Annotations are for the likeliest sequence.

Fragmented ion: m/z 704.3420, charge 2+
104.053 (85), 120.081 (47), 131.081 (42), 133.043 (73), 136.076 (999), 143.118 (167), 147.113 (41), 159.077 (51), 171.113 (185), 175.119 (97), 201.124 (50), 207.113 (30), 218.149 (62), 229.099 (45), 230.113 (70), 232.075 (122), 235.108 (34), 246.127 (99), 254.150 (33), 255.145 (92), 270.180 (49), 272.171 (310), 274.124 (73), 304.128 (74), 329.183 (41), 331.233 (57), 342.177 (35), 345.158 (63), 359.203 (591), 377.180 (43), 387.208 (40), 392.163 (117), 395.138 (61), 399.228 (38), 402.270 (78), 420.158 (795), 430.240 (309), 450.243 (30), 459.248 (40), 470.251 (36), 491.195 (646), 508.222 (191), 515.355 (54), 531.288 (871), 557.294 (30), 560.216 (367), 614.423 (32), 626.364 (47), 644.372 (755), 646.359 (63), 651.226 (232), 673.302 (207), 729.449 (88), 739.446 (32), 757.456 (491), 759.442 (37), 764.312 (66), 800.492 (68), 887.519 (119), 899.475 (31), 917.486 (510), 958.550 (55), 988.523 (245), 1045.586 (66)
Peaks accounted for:
| m/z | ion |
|---|---|
| 175.119 | y1 +R |
| 272.171 | y2 +P |
| 359.203 | y3 +S |
| 430.240 | y4 +A |
| 531.288 | y5 +T |
| 644.372 | y6 +L |
| 757.456 | y7 +L |
| 917.486 | y8 +C(cam) |
| 459.248 | y8 2+ |
| 988.523 | y9 +A |
| 420.158 | b3 +C(pyrocam)LY |
| 491.195 | b4 +A |
| 651.226 | b5 +C(cam) |
| 764.312 | b6 +L |
| 255.145 | y2-NH3 |
| 342.177 | y3-NH3 |
| 626.364 | y6-H2O |
| 739.446 | y7-H2O |
| 899.475 | y8-H2O |
| 450.243 | y8-H2O 2+ |
| 229.099 | a2 |
| 392.163 | a3 |
| 131.081 | int. AS-CO |
| 159.077 | int. AS |
| 207.113 | int. YA-CO |
| 232.075 | int. AC(cam) |
| 235.108 | int. YA |
| 246.127 | int. C(cam)L-CO |
| 274.124 | int. C(cam)L |
| 345.158 | int. AC(cam)L |
| 387.208 | int. C(cam)LL |
| 395.138 | int. YAC(cam) |
| 508.222 | int. LYAC(cam) |
| 133.043 | immonium C(cam) |
| 136.076 | immonium Y |
ID: C(pyrocam)LYAC(cam)LLTASPR (0.70)
Measured neutral mass: 1406.669 Da

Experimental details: Species sampled: Psylliodes chrysocephalus. Experimental condition: material: whole body, adult females (pool of 4). Protease used: trypsin. Acquisition: HCD on Q Exactive.